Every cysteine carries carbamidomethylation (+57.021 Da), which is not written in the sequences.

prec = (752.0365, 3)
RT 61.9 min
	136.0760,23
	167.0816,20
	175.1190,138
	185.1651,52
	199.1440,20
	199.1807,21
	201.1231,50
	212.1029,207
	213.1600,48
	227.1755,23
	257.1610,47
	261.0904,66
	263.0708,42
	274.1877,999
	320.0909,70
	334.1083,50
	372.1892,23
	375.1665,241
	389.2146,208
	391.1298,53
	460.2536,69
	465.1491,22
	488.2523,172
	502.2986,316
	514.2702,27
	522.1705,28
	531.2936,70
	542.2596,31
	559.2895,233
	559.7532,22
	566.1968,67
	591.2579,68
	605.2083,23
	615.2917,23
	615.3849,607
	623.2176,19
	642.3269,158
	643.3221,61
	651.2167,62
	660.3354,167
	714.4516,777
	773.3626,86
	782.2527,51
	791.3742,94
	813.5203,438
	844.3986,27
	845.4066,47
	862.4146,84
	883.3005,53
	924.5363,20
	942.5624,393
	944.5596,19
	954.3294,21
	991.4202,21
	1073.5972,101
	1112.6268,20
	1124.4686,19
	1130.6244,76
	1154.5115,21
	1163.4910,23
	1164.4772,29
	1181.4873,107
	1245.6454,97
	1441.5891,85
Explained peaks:
y(1)	175.1190
y(2)	274.1877
y(3)	389.2146
y(4)	502.2986
y(5)	615.3849
y(6)	714.4516
y(7)	813.5203
y(8)	942.5624
y(9)	1073.5972
y(10)	1130.6244
y(11)	1245.6454
b(2)	212.1029
b(3)	375.1665
b(4)	488.2523
b(5)	559.2895
b(6)	660.3354
b(7)	791.3742
b(8)	862.4146
b(10)	1124.4686
b(11)	1181.4873
b(13)	1441.5891
y(2)-NH3	257.1610
y(3)-NH3	372.1892
b(5)-NH3	542.2596
b(6)-H2O	642.3269
b(7)-H2O	773.3626
b(8)-H2O	844.3986
b(11)-H2O	1163.4910
b(11)-NH3	1164.4772
a(4)	460.2536
a(5)	531.2936
internal VI-CO	185.1651
internal VV	199.1440
internal IL-CO	199.1807
internal VI	213.1600
internal IL	227.1755
internal ME	261.0904
internal M[Oxidation]D	263.0708
internal M[Oxidation]DG	320.0909
internal AM[Oxidation]D	334.1083
internal AM[Oxidation]DG	391.1298
internal MAM[Oxidation]D	465.1491
Y immonium	136.0760
Peptide matches:
  PNYLATMAM[Oxidation]DGMEVVILDVR (high, 99%)
Calculated mass: 2253.0843 Da
Precursor error: +1.5 ppm
Intensity explained: 90%
Protein match: DDB1- and CUL4-associated factor 7 (DCAF7, P61962)
Location: 234-253
Protein's organism: Homo sapiens
Precursor neutral mass: 2253.088 Da

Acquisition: This sample is of Homo sapiens origin. How were the ions fragmented? By HCD.